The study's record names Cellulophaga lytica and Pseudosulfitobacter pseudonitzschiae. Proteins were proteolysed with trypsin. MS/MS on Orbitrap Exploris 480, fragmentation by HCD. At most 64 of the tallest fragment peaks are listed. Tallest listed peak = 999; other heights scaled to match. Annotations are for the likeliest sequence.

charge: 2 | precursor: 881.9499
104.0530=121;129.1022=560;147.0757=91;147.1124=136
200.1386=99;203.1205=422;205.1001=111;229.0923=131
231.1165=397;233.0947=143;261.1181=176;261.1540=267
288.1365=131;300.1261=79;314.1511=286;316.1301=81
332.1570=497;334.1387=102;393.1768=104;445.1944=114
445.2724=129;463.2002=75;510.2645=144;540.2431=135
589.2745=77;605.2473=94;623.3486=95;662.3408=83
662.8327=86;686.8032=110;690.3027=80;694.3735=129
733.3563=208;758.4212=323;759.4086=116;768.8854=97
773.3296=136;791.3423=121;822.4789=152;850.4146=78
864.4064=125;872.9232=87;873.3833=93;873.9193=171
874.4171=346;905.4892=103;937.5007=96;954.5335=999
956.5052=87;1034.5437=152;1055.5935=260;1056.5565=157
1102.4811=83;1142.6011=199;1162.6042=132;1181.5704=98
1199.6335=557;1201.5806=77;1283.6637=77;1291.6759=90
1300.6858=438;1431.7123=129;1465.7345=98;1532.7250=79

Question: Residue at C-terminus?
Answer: N (asparagine).

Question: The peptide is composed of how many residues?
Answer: The peptide has 17 residues.

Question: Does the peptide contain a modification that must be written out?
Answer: Nope.

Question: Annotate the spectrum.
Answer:
m/z 261.15: y2 +KN
m/z 445.27: y4 +IA
m/z 758.42: y7 +GQQ
m/z 954.53: y9 +PV
m/z 1055.59: y10 +T
m/z 1142.60: y11 +S
m/z 1199.63: y12 +G
m/z 1300.69: y13 +T
m/z 231.12: b2 +MV
m/z 463.20: b4 +TM
m/z 1431.71: b14
m/z 937.50: y9-NH3
m/z 1283.66: y13-NH3
m/z 314.15: b3-H2O
m/z 445.19: b4-H2O
m/z 690.30: b7-H2O
m/z 791.34: b8-H2O
m/z 203.12: a2
m/z 872.92: parent-H2O²⁺
m/z 200.14: internal-AK
m/z 205.10: internal-TM-CO
m/z 233.09: internal-TM
m/z 510.26: internal-PVGQQ
m/z 623.35: internal-PVGQQI
m/z 104.05: immonium M

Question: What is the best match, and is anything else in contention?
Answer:
#1 MVTMTGSTPVGQQIAKN (confidence 99%)